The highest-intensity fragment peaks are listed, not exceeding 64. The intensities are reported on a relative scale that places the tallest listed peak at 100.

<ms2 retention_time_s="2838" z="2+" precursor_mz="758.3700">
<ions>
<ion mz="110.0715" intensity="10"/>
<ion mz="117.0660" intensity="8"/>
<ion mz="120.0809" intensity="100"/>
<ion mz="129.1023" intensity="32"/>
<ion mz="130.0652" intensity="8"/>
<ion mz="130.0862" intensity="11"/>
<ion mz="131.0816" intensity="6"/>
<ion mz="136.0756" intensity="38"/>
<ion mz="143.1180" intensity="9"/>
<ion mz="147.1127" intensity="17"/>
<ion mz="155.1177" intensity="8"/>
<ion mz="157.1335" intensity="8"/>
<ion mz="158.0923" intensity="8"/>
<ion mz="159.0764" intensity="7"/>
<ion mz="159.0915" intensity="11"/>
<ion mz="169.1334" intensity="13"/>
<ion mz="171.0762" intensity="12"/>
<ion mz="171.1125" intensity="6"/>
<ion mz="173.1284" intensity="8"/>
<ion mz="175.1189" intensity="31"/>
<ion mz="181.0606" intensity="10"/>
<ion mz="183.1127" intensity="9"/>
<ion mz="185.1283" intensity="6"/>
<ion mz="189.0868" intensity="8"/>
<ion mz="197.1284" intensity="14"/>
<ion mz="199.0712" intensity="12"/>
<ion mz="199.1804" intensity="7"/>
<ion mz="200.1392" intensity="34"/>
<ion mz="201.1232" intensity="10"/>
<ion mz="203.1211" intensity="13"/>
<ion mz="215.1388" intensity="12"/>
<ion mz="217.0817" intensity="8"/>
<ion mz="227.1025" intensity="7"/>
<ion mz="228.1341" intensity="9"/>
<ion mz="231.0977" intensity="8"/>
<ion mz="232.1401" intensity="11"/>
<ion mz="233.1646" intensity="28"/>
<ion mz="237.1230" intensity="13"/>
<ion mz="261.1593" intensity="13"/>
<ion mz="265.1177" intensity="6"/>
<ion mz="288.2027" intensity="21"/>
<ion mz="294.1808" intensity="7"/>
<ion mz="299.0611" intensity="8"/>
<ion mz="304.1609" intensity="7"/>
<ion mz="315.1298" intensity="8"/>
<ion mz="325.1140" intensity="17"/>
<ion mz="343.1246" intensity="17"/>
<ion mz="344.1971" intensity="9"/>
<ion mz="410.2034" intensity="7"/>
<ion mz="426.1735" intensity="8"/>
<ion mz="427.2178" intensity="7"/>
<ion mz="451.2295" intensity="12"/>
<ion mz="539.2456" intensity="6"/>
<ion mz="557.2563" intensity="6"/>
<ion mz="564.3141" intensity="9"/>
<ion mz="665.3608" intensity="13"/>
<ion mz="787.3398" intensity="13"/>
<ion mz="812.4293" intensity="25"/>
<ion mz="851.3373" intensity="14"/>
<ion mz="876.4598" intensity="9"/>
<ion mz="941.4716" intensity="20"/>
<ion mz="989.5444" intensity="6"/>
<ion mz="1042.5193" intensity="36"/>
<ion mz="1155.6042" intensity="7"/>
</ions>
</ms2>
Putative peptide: ESGSLTEFTLFER (high)
Modified residues: none; Elemental formula: C67H102N16O24; Monoisotopic mass: 1514.7253 Da; Precursor mass error: +0.1 ppm; Bonds covered: 10 of 12; Source protein: Uncharacterized protein (VSAL_I1411, B6EKS3); Organism: Aliivibrio salmonicida; Measured neutral mass: 1514.725 Da
Fragment assignments: 175.1189 (y1), 304.1609 (y2), 451.2295 (y3), 564.3141 (y4), 665.3608 (y5), 812.4293 (y6), 941.4716 (y7), 1042.5193 (y8), 1155.6042 (y9), 217.0817 (b2), 158.0923 (y1-NH3), 199.0712 (b2-H2O), 343.1246 (b4-H2O), 557.2563 (b6-H2O), 189.0868 (a2), 120.0809 (imm(F))

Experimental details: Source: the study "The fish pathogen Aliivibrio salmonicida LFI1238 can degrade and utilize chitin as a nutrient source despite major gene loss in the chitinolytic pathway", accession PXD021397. organism=Aliivibrio salmonicida LFI1238. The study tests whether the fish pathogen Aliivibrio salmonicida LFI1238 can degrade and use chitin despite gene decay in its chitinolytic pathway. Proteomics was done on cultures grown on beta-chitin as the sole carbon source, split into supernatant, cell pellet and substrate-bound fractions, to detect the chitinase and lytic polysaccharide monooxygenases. Conditions of this sample: strain: LFI1238; medium: minimal medium with 1% beta-chitin as sole carbon source; time: mid-exponential phase. Digestion was done with trypsin. Note that the data were acquired on Q Exactive with HCD fragmentation.